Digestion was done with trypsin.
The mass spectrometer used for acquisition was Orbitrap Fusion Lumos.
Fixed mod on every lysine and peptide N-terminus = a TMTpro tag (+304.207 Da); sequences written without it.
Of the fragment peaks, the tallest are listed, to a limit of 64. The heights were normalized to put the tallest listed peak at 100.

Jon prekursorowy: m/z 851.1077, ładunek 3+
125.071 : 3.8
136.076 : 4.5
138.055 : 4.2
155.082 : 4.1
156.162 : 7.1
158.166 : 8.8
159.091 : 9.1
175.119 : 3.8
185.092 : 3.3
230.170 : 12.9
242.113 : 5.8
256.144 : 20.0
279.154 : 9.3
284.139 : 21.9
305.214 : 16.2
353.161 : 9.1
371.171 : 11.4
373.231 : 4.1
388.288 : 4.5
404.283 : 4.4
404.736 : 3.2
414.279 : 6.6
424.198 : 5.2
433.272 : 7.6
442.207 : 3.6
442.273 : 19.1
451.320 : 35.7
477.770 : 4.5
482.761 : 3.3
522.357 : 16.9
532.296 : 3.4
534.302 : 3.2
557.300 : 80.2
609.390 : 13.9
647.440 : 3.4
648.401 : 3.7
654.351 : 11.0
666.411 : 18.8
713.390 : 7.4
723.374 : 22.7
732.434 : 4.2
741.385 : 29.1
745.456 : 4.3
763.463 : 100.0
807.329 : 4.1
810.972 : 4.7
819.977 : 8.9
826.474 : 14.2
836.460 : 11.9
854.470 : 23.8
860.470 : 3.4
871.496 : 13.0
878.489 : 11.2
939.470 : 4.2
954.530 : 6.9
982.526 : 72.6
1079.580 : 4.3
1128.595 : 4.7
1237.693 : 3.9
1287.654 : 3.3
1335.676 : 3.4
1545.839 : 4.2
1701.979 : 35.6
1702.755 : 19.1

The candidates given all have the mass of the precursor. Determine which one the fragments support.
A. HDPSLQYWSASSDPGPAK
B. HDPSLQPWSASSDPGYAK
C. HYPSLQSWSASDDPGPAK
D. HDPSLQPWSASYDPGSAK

D: HDPSLQPWSASYDPGSAK. Ion matches (b and y): 9 for A, 13 for B, 3 for C and 15 for D.

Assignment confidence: 99%
Fragment matches: 763.463 (y5), 557.300 (b2), 982.526 (b6), 451.320 (y1), 741.385 (b4), 854.470 (b5), 723.374 (b4-H2O), 284.139 (internal PW), 256.144 (internal PW-CO), 442.273 (b1), 666.411 (y4), 522.357 (y2), 305.214 (intact tag), 826.474 (a5), 609.390 (y3), 836.460 (b5-H2O), 371.171 (internal PWS), 878.489 (y6), 654.351 (b3), 279.154 (b2²⁺), 353.161 (internal PWS-H2O), 159.091 (imm W), 713.390 (a4), 954.530 (a6), 414.279 (a1), 242.113 (internal PGS), 1128.595 (y8), 136.076 (imm Y), 1079.580 (b7), 745.456 (y5-H2O), 155.082 (internal PG), 373.231 (y5-H2O²⁺), 648.401 (y4-H2O), 442.207 (internal PWSA), 1335.676 (b9-NH3), 185.092 (internal PS), 482.761 (b6-H2O²⁺)